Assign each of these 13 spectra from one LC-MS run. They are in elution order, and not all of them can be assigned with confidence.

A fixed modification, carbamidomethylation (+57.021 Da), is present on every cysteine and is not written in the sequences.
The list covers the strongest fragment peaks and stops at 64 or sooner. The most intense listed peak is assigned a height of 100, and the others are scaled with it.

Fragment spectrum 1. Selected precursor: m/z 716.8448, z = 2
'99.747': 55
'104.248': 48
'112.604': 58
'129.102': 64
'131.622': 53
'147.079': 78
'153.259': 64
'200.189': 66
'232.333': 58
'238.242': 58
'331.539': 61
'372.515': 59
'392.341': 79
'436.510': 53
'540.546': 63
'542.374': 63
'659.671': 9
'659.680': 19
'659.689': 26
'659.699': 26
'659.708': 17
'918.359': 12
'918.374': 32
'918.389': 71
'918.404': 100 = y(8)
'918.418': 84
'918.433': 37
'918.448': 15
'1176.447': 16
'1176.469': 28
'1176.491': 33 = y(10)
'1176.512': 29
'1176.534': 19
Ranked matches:
#1 KKEEPCDVQGSR [60%]

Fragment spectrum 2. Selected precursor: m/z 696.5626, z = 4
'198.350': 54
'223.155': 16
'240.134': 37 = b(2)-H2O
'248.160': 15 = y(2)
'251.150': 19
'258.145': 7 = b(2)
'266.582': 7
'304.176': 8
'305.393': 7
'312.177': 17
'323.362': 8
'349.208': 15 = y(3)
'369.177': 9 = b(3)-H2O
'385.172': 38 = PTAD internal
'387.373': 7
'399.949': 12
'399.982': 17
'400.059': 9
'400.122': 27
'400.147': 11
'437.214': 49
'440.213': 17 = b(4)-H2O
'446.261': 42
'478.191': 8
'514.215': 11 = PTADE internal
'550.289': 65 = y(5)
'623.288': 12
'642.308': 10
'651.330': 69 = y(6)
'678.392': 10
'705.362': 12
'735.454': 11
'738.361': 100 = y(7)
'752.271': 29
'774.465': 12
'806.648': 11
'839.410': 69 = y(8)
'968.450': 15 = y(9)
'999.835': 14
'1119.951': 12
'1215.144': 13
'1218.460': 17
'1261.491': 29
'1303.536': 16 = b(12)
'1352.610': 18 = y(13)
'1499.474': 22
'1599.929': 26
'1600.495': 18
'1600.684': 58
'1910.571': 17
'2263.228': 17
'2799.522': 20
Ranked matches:
#1 EKEAEEGTDNAEKPTADETSTNSTTK [90%]

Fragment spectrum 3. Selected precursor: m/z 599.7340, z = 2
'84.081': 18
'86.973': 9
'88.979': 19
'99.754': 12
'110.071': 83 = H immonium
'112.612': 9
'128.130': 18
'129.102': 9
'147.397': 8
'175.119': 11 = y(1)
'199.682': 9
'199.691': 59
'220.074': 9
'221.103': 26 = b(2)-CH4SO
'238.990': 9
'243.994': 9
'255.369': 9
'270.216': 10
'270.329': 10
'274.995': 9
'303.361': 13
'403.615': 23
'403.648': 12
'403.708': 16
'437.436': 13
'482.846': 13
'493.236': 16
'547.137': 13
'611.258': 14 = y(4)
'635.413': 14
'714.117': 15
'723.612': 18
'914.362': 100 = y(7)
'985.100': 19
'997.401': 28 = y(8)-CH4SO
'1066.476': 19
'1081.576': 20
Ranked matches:
#1 HM[Oxidation]STDEFCR [90%]

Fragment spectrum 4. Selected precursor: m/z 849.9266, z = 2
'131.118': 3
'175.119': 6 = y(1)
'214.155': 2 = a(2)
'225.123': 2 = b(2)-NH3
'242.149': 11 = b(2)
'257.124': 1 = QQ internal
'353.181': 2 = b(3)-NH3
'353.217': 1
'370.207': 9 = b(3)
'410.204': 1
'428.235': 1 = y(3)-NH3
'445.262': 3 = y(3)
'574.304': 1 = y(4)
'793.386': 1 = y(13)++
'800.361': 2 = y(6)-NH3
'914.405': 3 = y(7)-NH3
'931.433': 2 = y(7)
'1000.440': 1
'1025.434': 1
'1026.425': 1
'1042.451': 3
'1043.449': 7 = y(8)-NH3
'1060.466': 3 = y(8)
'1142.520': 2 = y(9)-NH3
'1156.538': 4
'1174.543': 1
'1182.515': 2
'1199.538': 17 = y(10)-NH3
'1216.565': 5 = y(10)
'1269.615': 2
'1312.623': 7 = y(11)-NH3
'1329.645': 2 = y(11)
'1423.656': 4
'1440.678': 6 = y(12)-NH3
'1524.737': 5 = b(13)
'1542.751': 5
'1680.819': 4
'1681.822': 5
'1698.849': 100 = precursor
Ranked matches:
#1 LQQIGVENNEENRR [99%]

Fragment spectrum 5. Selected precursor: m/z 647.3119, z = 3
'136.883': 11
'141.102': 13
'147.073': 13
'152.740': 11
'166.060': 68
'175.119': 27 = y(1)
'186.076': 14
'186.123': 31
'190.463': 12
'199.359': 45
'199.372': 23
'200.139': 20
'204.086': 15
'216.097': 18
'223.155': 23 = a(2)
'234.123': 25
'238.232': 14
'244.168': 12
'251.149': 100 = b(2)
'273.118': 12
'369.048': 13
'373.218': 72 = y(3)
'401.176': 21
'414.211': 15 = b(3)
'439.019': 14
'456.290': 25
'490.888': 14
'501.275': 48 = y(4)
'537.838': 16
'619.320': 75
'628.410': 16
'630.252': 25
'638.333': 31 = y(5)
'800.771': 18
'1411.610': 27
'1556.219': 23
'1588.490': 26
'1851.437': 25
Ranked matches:
#1 IHYSTENTENIHQPTR [90%]

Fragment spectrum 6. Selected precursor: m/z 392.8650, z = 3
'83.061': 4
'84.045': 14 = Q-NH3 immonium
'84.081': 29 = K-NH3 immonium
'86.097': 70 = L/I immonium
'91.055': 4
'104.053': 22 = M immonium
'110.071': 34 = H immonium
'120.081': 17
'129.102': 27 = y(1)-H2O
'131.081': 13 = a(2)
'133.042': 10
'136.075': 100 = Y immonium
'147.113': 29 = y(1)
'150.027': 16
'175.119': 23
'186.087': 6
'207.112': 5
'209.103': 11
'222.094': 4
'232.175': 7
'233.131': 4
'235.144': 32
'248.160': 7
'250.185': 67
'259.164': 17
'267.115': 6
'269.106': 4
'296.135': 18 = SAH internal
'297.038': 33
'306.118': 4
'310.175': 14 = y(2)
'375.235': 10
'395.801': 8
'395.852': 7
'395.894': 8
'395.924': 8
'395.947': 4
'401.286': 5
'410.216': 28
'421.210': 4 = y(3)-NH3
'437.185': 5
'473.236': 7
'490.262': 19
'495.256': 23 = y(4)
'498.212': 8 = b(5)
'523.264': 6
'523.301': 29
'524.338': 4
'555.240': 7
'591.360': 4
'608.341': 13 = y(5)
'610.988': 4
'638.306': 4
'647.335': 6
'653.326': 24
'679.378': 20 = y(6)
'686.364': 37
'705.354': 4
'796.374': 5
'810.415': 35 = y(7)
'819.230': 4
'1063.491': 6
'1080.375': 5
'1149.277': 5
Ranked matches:
#1 ASAHMALGQYK [99%]

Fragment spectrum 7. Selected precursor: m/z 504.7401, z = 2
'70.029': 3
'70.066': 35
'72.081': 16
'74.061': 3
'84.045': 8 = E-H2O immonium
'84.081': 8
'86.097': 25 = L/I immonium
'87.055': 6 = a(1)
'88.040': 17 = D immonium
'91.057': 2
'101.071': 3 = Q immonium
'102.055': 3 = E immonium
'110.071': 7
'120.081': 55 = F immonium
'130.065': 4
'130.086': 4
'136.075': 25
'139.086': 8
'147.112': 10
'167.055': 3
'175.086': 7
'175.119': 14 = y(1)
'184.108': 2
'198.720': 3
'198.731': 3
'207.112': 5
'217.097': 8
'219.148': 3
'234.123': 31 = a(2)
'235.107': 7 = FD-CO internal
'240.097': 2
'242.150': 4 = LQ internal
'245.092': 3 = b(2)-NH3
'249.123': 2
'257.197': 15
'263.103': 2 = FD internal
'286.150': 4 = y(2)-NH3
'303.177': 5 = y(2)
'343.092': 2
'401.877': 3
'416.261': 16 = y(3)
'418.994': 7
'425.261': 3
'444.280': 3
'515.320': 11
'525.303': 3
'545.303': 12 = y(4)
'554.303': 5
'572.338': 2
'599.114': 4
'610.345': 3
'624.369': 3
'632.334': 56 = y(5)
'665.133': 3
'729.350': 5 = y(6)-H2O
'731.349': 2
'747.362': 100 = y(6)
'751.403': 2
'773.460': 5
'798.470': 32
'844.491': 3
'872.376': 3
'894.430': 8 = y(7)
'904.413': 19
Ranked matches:
#1 NFDSELQR [99%]

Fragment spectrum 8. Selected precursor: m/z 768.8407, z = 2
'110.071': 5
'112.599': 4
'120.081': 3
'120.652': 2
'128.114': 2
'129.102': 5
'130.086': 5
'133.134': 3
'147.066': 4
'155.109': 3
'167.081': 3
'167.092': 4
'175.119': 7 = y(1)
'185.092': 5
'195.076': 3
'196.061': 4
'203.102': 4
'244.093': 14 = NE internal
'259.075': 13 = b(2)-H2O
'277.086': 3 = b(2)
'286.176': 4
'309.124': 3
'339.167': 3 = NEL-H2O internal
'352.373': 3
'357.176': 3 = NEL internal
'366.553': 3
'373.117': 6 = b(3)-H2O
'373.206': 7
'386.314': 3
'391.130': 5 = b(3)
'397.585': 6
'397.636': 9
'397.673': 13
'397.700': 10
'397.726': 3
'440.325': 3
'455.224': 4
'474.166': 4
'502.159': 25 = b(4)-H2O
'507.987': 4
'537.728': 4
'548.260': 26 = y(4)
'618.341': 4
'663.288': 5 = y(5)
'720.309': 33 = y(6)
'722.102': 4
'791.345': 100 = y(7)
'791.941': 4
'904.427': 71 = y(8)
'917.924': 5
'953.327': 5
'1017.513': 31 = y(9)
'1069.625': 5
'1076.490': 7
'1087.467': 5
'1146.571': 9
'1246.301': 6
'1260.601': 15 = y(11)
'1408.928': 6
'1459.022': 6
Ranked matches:
#1 EM[Oxidation]NELIAGDNCVR [99%]

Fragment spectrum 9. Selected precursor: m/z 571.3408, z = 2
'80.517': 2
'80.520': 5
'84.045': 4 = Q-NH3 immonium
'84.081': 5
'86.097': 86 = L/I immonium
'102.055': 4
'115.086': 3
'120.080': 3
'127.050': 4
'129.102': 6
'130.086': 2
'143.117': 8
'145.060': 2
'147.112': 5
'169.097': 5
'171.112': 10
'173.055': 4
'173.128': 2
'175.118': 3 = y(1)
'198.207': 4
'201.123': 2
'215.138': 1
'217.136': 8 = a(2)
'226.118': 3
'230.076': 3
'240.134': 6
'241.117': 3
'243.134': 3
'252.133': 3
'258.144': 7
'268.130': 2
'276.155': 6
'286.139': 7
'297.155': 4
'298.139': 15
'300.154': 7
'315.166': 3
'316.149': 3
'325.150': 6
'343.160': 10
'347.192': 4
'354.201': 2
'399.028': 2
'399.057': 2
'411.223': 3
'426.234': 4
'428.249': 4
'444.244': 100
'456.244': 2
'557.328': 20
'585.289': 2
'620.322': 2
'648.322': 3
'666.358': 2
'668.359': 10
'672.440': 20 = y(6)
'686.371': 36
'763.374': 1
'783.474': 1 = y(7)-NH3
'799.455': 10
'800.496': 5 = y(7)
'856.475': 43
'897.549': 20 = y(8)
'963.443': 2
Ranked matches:
#1 MIPQTALVIR [90%]

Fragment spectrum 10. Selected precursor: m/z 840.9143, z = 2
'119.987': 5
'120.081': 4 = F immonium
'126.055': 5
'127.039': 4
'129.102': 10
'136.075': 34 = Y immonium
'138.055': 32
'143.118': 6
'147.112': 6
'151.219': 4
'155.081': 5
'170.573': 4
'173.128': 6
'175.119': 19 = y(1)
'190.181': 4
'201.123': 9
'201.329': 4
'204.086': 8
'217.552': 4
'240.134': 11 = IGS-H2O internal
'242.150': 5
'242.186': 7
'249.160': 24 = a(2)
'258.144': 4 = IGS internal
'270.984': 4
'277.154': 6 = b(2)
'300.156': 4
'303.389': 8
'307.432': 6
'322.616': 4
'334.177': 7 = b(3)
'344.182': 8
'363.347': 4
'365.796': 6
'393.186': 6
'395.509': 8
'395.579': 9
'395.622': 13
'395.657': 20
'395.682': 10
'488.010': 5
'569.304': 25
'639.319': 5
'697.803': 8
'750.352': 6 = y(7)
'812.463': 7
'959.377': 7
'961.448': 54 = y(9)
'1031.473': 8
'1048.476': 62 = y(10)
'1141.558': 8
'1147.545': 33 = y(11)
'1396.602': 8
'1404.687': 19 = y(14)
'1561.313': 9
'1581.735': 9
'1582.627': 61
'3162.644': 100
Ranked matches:
#1 YIGSLVSPNAGANFDR [90%]

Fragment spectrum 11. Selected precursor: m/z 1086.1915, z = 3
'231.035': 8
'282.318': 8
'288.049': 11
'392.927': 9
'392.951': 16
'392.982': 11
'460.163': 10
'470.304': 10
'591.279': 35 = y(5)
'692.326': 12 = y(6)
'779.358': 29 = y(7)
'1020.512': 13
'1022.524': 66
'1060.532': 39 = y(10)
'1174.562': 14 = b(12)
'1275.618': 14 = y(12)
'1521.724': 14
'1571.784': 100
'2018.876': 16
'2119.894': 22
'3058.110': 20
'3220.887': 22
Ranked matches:
#1 INTNASSTLSNAYTNALGSTTNPALSTPEAM[Oxidation]K [60%]

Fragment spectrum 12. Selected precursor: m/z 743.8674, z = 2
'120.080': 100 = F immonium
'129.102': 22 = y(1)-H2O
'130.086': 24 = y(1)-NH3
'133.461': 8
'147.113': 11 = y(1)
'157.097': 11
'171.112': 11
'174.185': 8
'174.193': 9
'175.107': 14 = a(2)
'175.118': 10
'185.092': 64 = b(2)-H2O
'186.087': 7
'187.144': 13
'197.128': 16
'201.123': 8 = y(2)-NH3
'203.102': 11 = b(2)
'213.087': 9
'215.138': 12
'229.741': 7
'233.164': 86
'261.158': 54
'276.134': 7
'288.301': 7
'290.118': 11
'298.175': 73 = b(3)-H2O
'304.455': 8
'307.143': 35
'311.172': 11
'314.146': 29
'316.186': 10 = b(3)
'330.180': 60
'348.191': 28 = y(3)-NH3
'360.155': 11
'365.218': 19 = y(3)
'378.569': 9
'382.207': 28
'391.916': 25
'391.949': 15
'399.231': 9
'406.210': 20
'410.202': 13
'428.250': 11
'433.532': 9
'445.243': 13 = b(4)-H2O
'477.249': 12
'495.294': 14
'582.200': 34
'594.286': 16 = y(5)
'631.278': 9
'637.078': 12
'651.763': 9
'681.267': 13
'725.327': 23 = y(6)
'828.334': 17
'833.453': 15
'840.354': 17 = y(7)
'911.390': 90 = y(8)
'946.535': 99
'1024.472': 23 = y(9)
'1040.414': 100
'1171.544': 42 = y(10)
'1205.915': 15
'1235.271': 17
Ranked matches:
#1 TTLFLADMNDFAK [99%]

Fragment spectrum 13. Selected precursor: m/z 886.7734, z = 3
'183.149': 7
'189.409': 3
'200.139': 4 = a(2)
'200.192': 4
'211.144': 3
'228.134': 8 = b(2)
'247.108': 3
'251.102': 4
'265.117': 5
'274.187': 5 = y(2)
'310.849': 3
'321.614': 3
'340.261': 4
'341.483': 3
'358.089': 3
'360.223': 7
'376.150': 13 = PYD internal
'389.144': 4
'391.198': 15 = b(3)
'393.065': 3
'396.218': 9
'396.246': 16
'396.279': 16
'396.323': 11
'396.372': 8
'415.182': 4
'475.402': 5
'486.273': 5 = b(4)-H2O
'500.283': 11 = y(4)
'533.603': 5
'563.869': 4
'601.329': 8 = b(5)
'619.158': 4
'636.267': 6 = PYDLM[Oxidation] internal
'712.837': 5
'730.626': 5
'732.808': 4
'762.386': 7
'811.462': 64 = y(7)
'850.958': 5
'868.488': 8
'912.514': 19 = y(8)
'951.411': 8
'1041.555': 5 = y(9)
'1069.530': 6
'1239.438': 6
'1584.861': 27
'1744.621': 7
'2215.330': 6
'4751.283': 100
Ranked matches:
#1 QVYIPYDLM[Oxidation]VTDYETPITPEVR [90%]

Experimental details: The biological material was derived from Schistosoma mansoni. The sample: material: esophageal fragment of adult worm; time: adult, 45 days after mouse infection. Protease used: trypsin. The instrument was Q Exactive HF.